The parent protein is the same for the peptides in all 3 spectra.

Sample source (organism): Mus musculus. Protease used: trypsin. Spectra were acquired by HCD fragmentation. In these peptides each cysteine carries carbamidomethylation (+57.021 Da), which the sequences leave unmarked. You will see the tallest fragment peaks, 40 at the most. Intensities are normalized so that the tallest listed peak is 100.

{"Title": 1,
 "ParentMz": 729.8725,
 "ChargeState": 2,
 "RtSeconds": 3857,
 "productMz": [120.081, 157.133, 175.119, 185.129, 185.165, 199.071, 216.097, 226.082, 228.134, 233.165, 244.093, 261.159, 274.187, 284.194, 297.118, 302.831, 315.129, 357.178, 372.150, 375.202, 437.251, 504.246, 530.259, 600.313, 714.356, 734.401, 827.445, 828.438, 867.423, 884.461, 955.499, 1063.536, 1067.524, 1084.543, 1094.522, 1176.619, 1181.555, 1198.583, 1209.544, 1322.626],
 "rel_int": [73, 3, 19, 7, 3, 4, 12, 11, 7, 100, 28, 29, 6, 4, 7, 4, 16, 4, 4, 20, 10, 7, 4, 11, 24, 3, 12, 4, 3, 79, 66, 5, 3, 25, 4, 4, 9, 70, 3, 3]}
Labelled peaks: {"y1 +R": 175.119, "y2 +V": 274.187, "y3 +Y": 437.251, "y4 +Y": 600.313, "y5 +N": 714.356, "y6 +L": 827.445, "y7 +G": 884.461, "y8 +A": 955.499, "y9 +E": 1084.543, "y10 +N": 1198.583, "b2 +FI": 261.159, "b3 +N": 375.202, "b4 +E": 504.246, "y9-NH3": 1067.524, "y10-NH3": 1181.555, "a2": 233.165, "int. NE-CO": 216.097, "int. NE-H2O": 226.082, "int. IN": 228.134, "int. NE": 244.093, "int. NEA-H2O": 297.118, "int. NEA": 315.129, "int. INE": 357.178, "int. NEAG": 372.150, "immonium F": 120.081}
Candidate: FINEAGLNYYVR
Confidence: firm

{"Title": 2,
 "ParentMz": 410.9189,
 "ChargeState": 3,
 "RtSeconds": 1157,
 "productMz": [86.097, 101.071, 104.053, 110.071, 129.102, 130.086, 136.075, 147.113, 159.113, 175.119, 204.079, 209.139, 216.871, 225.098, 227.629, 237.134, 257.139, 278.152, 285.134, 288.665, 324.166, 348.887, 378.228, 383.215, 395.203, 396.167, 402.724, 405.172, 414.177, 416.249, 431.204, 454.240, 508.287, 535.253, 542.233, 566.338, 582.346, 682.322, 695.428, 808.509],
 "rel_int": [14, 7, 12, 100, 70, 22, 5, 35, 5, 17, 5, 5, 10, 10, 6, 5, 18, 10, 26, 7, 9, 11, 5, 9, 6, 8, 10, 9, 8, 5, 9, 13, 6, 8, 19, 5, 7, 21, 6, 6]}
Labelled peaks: {"y1 +R": 175.119, "y3 +HA": 383.215, "y4^2+ +A": 227.629, "y5 +K": 582.346, "y6 +I": 695.428, "y7 +I": 808.509, "y9^3+ +HV": 348.887, "y10^2+ +S": 566.338, "b3 +VSH": 324.166, "a2": 159.113, "immonium L/I": 86.097, "immonium H": 110.071}
Candidate: VSHVIIKAHAR
Confidence: firm

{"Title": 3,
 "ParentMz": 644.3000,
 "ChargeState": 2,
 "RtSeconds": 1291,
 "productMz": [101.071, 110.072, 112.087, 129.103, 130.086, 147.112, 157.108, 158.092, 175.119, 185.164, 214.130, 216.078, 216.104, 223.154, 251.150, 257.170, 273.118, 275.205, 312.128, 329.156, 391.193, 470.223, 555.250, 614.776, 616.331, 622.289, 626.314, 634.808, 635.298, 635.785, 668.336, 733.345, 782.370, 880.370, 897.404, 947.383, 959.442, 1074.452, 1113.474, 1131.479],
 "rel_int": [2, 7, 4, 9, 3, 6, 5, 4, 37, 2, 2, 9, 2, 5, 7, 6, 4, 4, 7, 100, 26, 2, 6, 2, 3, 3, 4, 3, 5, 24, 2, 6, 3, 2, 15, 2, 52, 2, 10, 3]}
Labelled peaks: {"y1 +R": 175.119, "y3 +TD": 391.193, "y6 +LND": 733.345, "y8 +PE": 959.442, "y10 +GD": 1131.479, "b2 +RG": 214.130, "b3 +D": 329.156, "b5 +PE": 555.250, "b6 +L": 668.336, "b7 +N": 782.370, "b8 +D": 897.404, "b10 +TD": 1113.474, "y1-H2O": 157.108, "y1-NH3": 158.092, "y2-NH3": 273.118, "b3-NH3": 312.128, "b8-NH3": 880.370, "p-H2O^2+": 635.298, "p-NH3^2+": 635.785, "immonium R-NH3": 112.087}
Candidate: RGDPELNDTDR
Confidence: firm

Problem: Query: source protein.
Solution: Lactase/phlorizin hydrolase (Lct, F8VPT3).